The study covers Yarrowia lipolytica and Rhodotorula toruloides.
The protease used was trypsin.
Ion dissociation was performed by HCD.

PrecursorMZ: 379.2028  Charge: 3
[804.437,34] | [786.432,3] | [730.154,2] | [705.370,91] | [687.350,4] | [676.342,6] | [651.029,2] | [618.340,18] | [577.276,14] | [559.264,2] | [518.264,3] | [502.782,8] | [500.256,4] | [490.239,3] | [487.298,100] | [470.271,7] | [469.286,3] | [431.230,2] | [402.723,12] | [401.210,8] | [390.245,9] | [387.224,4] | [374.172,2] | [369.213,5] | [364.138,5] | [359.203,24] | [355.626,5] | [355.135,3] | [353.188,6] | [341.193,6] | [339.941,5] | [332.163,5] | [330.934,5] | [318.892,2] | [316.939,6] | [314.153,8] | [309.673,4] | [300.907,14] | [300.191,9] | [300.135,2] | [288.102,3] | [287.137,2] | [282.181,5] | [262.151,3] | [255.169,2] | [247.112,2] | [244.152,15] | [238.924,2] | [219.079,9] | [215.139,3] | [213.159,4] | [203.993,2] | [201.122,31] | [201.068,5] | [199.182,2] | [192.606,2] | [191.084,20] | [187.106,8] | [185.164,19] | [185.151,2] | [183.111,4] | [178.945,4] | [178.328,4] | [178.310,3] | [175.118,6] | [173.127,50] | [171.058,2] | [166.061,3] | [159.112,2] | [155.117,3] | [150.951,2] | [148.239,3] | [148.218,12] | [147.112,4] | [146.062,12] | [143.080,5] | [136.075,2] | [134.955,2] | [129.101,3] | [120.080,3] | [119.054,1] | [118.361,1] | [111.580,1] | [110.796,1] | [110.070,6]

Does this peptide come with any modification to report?
Negative.

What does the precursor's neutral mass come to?
It comes to 1134.587 Da, via (m/z − 1.00728) × 3.

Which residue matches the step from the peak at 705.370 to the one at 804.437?
The residue matching the gap of 99.067 is valine (V), residue mass 99.068.

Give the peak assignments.
y1-H2O = 129.101; y1 = 147.112; internal VS-CO = 159.112; internal SL-CO = 173.127; internal SL-H2O = 183.111; internal LV-CO = 185.164; internal VS = 187.106; a2 = 191.084; b2-H2O = 201.068; internal SL = 201.122; internal LV = 213.159; b2 = 219.079; y4++ = 244.152; internal SLV-H2O = 282.181; internal SLV = 300.191; y5++ = 309.673; b3-H2O = 314.153; b3 = 332.163; internal PSR = 341.193; y6++ = 353.188; internal SLVS = 387.224; y3 = 390.245; y7++ = 402.723; b4 = 431.230; y4-H2O = 469.286; y4-NH3 = 470.271; y4 = 487.298; b5-H2O = 500.256; y9++ = 502.782; b5 = 518.264; y5 = 618.340; y6-H2O = 687.350; y6 = 705.370; y7-H2O = 786.432; y7 = 804.437

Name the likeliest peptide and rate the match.
MSLVSMPSRK
Match confidence: 99%
Could also be: none close

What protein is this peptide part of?
BY PROTMAP: gi|342321263|gb|EGU13197.1| Ribosomal protein S8 [Rhodotorula glutinis ATCC 204091] (FGENESH: predicted gene_9.433, A0A0K3CPW4, Rhodotorula toruloides), residues 75 to 84; it is shared, with other genes numbering 2.

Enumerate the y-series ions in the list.
y1, y3, y4, y5, y6, y7 and y9.